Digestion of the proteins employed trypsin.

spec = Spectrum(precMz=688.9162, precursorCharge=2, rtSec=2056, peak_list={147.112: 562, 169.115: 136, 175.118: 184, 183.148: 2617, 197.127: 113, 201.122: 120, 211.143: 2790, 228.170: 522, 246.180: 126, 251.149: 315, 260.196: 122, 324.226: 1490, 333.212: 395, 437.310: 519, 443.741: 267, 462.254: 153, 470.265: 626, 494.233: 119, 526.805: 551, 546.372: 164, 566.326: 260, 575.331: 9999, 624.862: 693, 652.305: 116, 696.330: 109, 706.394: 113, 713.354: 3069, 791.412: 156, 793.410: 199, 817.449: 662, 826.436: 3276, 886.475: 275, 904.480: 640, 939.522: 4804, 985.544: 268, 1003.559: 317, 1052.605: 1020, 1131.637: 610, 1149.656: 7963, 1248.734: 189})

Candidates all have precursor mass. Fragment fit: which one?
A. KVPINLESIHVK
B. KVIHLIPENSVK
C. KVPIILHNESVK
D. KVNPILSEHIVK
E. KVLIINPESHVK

Answer: C
Per candidate, the matched b and y ions number 13 for A, 10 for B, 17 for C, 9 for D and 11 for E.

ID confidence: confident
Ion assignments: y1 (147.112), internal-VP (197.127), b2-NH3 (211.143), b2 (228.170), y2 (246.180), internal-LH (251.149), b6-NH3++ (324.226), y3 (333.212), internal-PIIL (437.310), y4 (462.254), y8++ (470.265), internal-LHNE (494.233), y9++ (526.805), b10++ (566.326), y10++ (575.331), y11++ (624.862), y6-NH3 (696.330), y6 (713.354), y7 (826.436), y8 (939.522), y9 (1052.605), b10 (1131.637), y10 (1149.656), y11 (1248.734)